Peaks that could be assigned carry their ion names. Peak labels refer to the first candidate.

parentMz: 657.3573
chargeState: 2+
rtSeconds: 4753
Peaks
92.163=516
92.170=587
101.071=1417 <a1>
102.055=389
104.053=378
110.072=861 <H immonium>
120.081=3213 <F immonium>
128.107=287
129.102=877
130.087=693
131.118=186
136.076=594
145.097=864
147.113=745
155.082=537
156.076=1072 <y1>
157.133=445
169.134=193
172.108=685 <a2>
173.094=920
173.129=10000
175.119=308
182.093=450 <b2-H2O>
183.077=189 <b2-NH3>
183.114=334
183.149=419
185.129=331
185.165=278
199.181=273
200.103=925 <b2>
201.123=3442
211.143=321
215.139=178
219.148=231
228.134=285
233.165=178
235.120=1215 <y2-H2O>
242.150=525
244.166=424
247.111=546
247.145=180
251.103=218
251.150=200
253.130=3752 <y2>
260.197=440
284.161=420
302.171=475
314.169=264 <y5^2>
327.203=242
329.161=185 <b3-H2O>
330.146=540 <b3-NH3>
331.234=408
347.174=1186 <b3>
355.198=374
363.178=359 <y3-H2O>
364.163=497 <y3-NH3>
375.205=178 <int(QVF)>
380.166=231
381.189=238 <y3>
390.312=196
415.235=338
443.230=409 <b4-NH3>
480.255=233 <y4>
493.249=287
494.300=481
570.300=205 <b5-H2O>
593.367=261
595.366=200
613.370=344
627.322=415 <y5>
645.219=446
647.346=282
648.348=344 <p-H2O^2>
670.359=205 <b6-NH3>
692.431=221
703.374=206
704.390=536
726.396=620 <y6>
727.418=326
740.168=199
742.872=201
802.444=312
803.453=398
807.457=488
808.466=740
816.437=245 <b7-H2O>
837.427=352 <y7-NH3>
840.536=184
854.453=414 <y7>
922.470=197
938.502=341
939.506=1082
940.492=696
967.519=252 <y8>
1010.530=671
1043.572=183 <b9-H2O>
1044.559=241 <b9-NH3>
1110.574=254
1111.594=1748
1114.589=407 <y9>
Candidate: QAFLQVFVQPH
Assignment confidence: high, 99%
Competing matches: none close
Modified residues: none
Molecular formula: C63H92N16O15
Precursor mass error: +5.5 ppm
Bonds covered: 9 of 10
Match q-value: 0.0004
Order not shown by the fragments: Q1-A2

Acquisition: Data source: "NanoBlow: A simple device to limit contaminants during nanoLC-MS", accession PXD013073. The sample was obtained from Mus musculus. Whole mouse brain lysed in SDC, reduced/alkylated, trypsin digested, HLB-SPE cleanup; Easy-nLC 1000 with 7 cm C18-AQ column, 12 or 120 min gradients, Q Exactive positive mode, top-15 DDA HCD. The peptides come from proteins digested with trypsin. For these measurements the instrument was Q Exactive and fragmentation was done by HCD.